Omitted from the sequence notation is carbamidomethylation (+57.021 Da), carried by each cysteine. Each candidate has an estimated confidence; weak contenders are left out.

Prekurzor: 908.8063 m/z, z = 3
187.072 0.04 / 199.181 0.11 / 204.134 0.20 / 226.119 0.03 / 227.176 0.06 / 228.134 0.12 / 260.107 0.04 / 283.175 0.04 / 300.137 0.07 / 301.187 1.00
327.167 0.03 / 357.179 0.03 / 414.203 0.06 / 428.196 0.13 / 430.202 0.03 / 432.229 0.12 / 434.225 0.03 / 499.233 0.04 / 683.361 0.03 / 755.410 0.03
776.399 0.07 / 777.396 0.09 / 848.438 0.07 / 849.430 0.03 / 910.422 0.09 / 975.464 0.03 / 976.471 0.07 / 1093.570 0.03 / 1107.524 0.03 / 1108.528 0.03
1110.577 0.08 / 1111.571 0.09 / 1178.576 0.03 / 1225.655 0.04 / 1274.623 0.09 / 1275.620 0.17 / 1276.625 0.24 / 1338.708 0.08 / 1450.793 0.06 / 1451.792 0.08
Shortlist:
* LLSSGPQAGLGEINLPAMQAGSSIMPGK: 90%
Modifications: none
Theoretical neutral mass: 2723.3986 Da
Precursor mass error: -0.6 ppm
Share of listed intensity explained: 67%
Bond coverage: 7 of 27
Residues whose order the peaks leave open: S3-E12, I13-L15, P16-A20, G21-I24, G27-K28
Fragment ions: [(187.072, "internal GE"), (199.181, "a2"), (204.134, "y2"), (226.119, "internal PQ"), (227.176, "b2"), (228.134, "internal IN"), (260.107, "internal MQ"), (283.175, "y3-H2O"), (300.137, "internal PAM"), (301.187, "y3"), (357.179, "internal EIN"), (428.196, "internal PAMQ"), (432.229, "y4"), (499.233, "internal PAMQA"), (776.399, "y8"), (1110.577, "b12"), (1111.571, "b12 iso1"), (1274.623, "y13"), (1450.793, "b15"), (1451.792, "b15 iso1")]

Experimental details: This one is from Microbacterium sp. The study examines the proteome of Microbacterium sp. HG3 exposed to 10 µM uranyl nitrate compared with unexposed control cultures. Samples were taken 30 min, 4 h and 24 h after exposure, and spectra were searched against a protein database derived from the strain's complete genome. Proteolytic enzyme: trypsin. Which instrument? Q Exactive HF.